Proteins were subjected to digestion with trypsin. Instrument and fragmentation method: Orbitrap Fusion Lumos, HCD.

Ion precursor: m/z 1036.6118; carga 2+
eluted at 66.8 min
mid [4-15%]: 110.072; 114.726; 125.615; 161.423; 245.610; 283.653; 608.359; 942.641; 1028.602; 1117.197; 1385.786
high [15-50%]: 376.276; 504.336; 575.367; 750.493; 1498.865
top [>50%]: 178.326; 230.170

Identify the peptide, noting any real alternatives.
[TMT6plex]-YK[TMT6plex]FMELNLAQK[TMT6plex]
Match confidence: near certain, 99%

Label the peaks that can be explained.
tag ion 230.17
y1 376.28
y3 575.37
b2 750.49
y2 504.34
b4 1028.60

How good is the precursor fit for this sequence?
Calculated m/z 1036.6127 implies an error of -0.9 ppm.